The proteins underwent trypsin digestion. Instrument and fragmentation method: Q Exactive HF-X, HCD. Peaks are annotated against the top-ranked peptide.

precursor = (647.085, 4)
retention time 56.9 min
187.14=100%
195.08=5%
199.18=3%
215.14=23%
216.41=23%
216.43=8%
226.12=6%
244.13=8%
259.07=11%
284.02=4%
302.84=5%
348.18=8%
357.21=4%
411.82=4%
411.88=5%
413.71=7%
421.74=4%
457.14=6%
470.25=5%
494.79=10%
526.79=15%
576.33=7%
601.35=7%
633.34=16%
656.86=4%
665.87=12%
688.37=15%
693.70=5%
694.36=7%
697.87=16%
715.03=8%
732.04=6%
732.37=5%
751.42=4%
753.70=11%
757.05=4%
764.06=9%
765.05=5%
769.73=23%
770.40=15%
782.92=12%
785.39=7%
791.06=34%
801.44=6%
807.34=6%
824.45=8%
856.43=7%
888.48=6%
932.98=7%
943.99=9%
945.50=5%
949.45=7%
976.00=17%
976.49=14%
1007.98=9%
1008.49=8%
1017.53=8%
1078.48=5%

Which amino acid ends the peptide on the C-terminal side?
Arginine, i.e. R.

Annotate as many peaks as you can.
a2 = 187.14 | y21+++ = 791.06 | b2 = 215.14 | y11++ = 633.34 | y12++ = 697.87 | y9++ = 526.79 | y12-CH4SO++ = 665.87 | y14++ = 782.92 | y9-CH4SO++ = 494.79 | y18++ = 1007.98 | y19+++ = 715.03 | int DK = 244.13 | y11-CH4SO++ = 601.35 | y15++ = 856.43 | y7++ = 413.71 | y10++ = 576.33 | b21+++ = 785.39 | b10 = 1078.48 | y8++ = 470.25 | int IDK = 357.21

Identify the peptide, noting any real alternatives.
TIIDKSSEM(ox)GIENVILGM(ox)PHRGR - high, 99%

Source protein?
2-oxoglutarate dehydrogenase-like, mitochondrial (Ogdhl, E9Q7L0), residues 298 to 320.